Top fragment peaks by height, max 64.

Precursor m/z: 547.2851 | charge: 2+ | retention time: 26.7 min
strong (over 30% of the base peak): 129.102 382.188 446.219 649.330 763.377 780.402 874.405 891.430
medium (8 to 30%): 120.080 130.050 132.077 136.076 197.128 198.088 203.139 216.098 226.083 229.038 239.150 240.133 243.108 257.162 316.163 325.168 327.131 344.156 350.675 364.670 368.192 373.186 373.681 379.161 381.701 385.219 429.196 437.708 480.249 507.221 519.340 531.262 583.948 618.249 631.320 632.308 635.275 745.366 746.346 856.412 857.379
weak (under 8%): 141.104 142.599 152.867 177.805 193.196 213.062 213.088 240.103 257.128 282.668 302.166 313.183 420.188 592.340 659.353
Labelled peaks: 203.14 (y(2) +LA); 257.16 (b(2) +KQ); 385.22 (b(3) +Q); 649.33 (b(5) +YT); 325.17 (b(5)++); 763.38 (b(6) +N); 382.19 (b(6)++); 891.43 (b(7) +Q); 446.22 (b(7)++); 239.15 (b(2)-H2O); 240.13 (b(2)-NH3); 368.19 (b(3)-NH3); 531.26 (b(4)-NH3); 631.32 (b(5)-H2O); 632.31 (b(5)-NH3); 316.16 (b(5)-H2O++); 745.37 (b(6)-H2O); 746.35 (b(6)-NH3); 373.19 (b(6)-H2O++); 373.68 (b(6)-NH3++); 874.41 (b(7)-NH3); 437.71 (b(7)-NH3++); 198.09 (int. TN-H2O); 216.10 (int. TN); 243.11 (int. NQ); 344.16 (int. TNQ); 379.16 (int. YTN); 420.19 (int. QQY); 507.22 (int. QYTN); 136.08 (Y immonium)
Top hit: KQQYTNQLA
Match confidence: 0.99
Also possible: nothing close
Chemical formula: C47H76N14O16 | Theoretical neutral mass: 1092.5564 Da | Error: -0.7 ppm | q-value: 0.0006 | From protein: Syntaxin-7 (STX7, O15400) | Position in protein: 55-63 | Organism: Homo sapiens

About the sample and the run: The sample material stems from Homo sapiens. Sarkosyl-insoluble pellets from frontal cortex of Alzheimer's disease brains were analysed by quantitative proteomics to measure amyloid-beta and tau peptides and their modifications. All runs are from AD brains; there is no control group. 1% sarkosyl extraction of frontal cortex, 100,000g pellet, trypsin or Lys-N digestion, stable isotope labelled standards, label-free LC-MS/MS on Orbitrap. Recorded for this sample: material: frontal cortex; clinical group: Alzheimer's disease. The proteins were cleaved with Lys-N. Fragment spectra were generated by HCD and measured on Orbitrap Eclipse.